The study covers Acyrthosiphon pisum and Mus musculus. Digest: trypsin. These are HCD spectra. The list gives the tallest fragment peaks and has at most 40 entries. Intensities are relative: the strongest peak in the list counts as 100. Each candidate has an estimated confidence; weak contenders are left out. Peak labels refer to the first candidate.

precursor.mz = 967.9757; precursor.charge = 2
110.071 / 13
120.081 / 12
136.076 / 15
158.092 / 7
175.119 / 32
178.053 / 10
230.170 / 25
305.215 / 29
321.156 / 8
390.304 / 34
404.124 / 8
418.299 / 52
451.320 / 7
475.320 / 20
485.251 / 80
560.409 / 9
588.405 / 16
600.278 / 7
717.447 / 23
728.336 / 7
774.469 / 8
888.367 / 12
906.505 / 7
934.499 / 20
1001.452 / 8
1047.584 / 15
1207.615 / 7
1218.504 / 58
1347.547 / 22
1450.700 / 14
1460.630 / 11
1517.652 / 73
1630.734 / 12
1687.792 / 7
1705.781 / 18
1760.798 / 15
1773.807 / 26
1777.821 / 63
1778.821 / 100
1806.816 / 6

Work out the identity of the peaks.
imm. F 120.081 | imm. Y 136.076 | y1-NH3 158.092 | y1 175.119 | cleaved tag 305.215 | y2-NH3 321.156 | a1 390.304 | int C(cam)QD 404.124 | b1 418.299 | b2 475.320 | y3 485.251 | a3 560.409 | b3 588.405 | y4 600.278 | b4 717.447 | y5 728.336 | b5 774.469 | y6 888.367 | a6 906.505 | b6 934.499 | y7 1001.452 | b7 1047.584 | b8 1207.615 | y9 1218.504 | y10 1347.547 | b10 1450.700 | y11 1460.630 | y12 1517.652

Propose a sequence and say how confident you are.
1. (tmtpro)-IGLEGC(cam)LC(cam)QDFYR (99%)

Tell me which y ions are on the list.
y1, y3, y4, y5, y6, y7, y9, y10, y11 and y12.

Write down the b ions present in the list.
b1, b2, b3, b4, b5, b6, b7, b8 and b10.